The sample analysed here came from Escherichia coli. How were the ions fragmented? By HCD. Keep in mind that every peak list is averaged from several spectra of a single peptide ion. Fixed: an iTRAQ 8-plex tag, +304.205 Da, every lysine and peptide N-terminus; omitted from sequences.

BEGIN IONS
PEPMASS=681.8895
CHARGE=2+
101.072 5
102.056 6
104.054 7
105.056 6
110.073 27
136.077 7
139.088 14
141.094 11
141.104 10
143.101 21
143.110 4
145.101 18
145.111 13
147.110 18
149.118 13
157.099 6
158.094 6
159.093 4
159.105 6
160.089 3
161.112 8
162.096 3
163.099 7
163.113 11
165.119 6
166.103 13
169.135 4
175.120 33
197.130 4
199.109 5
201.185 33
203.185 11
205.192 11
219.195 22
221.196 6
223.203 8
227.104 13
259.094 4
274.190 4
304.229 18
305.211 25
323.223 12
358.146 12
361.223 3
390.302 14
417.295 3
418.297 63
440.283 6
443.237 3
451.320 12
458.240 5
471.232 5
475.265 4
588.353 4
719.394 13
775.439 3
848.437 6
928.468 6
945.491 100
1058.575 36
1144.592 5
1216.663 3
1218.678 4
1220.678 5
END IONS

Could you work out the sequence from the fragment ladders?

A precursor at m/z 681.8895 with charge 2+ means a neutral mass of 1361.764 Da.

In the y series, reading runs from the C-terminus and begins at water plus a proton (19.018):
y1 175.120: +156.102 = R
y2 274.190: +99.070 = V
y3 361.223: +87.033 = S
y4 475.265: +114.042 = N
y5 588.353: +113.088 = L/I
y6 719.394: +131.041 = M
y7 848.437: +129.043 = E
y8 945.491: +97.054 = P
Beyond the last y ion, up to the whole peptide (MH+): 417.28 = L/I with the terminal +304.21

Reading the b ions from the N-terminus, with a proton (1.007) as the start:
b1 418.297: +417.290 = L/I with the terminal +304.21
b? 775.439: +357.142 = an unassigned stretch

matched_peptide = LPEMINSVR; calculated_mass = 1361.764 Da. Note that the steps do not separate L from I.

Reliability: near certain
Peaks accounted for: immonium E 102.056, immonium M 104.054, y1-17 158.094, y1 175.120, y2 274.190, whole tag 305.211, PEM internal 358.146, y3 361.223, a1 390.302, b1 418.297, y4-17 458.240, PEMI internal 471.232, y4 475.265, y5 588.353, y6 719.394, b4 775.439, y7 848.437, y8-17 928.468, y8 945.491